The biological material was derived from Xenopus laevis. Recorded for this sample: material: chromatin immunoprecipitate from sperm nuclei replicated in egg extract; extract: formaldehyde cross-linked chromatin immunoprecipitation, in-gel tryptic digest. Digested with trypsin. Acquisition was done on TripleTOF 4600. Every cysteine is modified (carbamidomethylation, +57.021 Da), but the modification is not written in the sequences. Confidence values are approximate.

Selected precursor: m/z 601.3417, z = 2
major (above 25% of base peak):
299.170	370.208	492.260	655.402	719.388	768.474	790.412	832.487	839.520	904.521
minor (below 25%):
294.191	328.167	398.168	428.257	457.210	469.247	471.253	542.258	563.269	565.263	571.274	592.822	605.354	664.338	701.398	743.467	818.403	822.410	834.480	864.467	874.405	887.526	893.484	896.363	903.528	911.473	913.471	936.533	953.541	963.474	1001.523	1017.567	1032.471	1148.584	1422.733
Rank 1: ALNALNLGM(+15.99)IR (confident, 99%)
Mods: oxidation on M9
Elemental formula: C51H92N16O15S
Theoretical neutral mass: 1200.6649 Da
Precursor error: +3.3 ppm
Bond coverage: 6 of 10
Observed mass: 1200.669 Da
Peak identities: y(4)+ at 492.26, y(5)+ at 605.35, y(6)+ at 719.39, y(7)+ at 832.49, y(9)+ at 1017.57, b(3)+ at 299.17, b(4)+ at 370.21, y(7)-CH4SO+ at 768.47, precursor-NH3++ at 592.82